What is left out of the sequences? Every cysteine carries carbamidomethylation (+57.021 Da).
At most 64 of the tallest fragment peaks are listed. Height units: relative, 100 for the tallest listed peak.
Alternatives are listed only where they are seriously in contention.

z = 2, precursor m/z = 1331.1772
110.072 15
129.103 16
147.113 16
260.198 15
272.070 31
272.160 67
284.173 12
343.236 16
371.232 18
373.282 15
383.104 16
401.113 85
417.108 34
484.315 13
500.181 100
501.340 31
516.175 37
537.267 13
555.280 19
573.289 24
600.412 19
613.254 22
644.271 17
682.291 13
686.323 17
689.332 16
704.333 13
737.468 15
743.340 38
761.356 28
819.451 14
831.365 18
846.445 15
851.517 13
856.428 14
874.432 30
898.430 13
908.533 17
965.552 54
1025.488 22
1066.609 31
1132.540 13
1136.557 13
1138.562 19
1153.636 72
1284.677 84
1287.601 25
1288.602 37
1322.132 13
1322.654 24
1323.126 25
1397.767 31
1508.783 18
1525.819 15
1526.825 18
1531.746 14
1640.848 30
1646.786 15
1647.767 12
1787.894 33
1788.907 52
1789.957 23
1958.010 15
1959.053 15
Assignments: y1 +K (147.113) | y2 +L (260.198) | y3 +L (373.282) | y4 +Q (501.340) | y5 +V (600.412) | y6 +H (737.468) | y8 +GG (851.517) | y9 +G (908.533) | y10 +G (965.552) | y11 +T (1066.609) | y12 +S (1153.636) | y13 +M (1284.677) | y14 +I (1397.767) | y15 +Q (1525.819) | y16 +D (1640.848) | y17 +F (1787.894) | y19 +GI (1958.010) | b3 +TGL (272.160) | b4 +V (371.232) | b6 +SD (573.289) | b7 +M (704.333) | b8 +G (761.356) | b9 +I (874.432) | y1-H2O (129.103) | y4-NH3 (484.315) | y15-NH3 (1508.783) | b6-H2O (555.280) | b7-H2O (686.323) | b8-H2O (743.340) | b9-H2O (856.428) | a4 (343.236) | a9 (846.445) | p-NH3(2+) (1322.654) | immonium H (110.072) | y15 isotope (1526.825) | y17 isotope (1788.907)
Best hit: TGLVSDMGIFDQIMSTGGGGHVQLLK
Confidence: very strong
Calculated mass: 2660.3302 Da
Matched intensity: 58%
Backbone bonds with an ion: 21 of 25
Order not shown by the fragments: T1-L3, S5-D6

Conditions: This one is from Homo sapiens. The proteins were cleaved with trypsin. Fragmented using HCD.